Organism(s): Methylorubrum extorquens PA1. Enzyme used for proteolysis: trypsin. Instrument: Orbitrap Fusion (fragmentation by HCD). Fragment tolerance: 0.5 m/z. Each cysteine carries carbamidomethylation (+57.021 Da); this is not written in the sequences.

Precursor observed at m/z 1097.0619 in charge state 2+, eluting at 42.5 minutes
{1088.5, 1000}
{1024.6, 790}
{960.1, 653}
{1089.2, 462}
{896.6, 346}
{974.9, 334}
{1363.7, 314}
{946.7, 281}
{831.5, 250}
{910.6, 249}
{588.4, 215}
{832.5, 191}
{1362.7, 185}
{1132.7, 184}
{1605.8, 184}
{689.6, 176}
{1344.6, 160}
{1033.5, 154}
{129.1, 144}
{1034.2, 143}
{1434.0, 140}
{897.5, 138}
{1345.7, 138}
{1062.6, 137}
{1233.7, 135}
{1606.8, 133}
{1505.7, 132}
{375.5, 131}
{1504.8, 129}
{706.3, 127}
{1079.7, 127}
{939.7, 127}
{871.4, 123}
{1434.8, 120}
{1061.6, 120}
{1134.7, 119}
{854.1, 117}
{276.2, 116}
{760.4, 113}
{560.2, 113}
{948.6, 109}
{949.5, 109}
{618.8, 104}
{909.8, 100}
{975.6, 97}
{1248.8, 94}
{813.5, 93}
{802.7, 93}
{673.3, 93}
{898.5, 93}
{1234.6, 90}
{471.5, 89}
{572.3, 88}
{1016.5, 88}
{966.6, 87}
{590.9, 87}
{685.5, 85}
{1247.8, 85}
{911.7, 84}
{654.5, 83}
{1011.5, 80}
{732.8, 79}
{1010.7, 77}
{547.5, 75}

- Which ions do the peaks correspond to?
  946.7 y(9); 1061.6 y(10) +D; 1233.7 y(12) +TA; 1504.8 y(15) +AAE; 1605.8 y(16) +T; 276.2 b(2) +FK; 588.4 b(5) +VNV; 689.6 b(6) +T; 1247.8 b(12); 974.9 b(19)^2; 129.1 y(1)-18; 760.4 y(7) or b(7); 813.5 b(8)-18 or y(8)-18; 831.5 y(8) or b(8); 1132.7 y(11) or b(11); 1344.6 b(13)-18 or y(13)-18; 1362.7 y(13) or b(13); 1088.5 p-18^2; 1234.6 y(12)+i; 1505.7 y(15)+i; 1606.8 y(16)+i

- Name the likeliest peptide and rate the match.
  FKVNVTAAETADDASRAEAVK (prob. 99%)

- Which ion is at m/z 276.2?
  Assignment for m/z 276.2: b(2), i.e. the first 2 residues (FK), charge 1+.

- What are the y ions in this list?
  y9, y10, y12, y15 and y16.

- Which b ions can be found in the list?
  b2, b5, b6, b12 and b19.